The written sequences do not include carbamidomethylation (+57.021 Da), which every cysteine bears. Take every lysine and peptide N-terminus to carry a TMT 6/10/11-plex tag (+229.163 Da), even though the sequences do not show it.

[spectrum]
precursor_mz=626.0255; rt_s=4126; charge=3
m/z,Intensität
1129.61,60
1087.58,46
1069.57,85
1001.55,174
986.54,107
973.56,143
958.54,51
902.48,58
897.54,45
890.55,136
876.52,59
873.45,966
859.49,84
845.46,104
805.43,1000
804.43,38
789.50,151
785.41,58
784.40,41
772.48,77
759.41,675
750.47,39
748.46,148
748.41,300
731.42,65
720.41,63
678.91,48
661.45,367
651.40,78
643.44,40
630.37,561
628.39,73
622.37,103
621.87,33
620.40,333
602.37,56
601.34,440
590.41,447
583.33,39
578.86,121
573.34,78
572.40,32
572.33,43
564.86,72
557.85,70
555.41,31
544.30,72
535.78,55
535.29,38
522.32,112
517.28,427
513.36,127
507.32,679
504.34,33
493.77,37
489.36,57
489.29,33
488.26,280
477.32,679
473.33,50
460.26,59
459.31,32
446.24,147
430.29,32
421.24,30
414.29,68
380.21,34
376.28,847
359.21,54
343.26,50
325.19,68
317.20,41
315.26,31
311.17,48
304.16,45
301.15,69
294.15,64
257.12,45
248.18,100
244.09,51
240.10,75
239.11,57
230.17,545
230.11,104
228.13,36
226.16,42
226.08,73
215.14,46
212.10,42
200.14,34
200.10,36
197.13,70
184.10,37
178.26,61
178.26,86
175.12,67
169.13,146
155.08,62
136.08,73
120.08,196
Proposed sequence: SEALENITQALTK
Conf.: 90%
Alternatives: none in contention
Formula: C76[13C]8H144N18[15N]2O27; Monoisotopic mass: 1875.0719 Da; Precursor error: -9.2 ppm; Bonds covered: 12 of 12
Explained peaks: 197.13 internal-IT-H2O; 200.10 internal-QA; 200.14 internal-NI-CO; 212.10 internal-TQ-H2O; 215.14 internal-IT; 226.08 internal-EN-H2O; 228.13 internal-NI; 230.11 internal-TQ; 230.17 cleaved tag; 244.09 internal-EN; 301.15 internal-TQA; 317.20 b1; 376.28 y1; 446.24 b2; 459.31 y2-H2O; 477.32 y2; 489.29 a3; 517.28 b3; 572.40 y3-H2O; 590.41 y3; 602.37 a4; 630.37 b4; 643.44 y4-H2O; 661.45 y4; 759.41 b5; 772.48 y5-NH3; 789.50 y5; 845.46 a6; 873.45 b6; 890.55 y6; 958.54 a7; 986.54 b7; 1069.57 b8-H2O; 1087.58 b8

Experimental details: Organism of origin: Cricetulus griseus. Sample details: tmt channels: CHO-K1-IgG cells, CHL-YN-IgG cells, lung tissue (triplicates); fraction: 12. Protease: trypsin. Mass spectrometer: Orbitrap Fusion Lumos. Fragmentation method: HCD.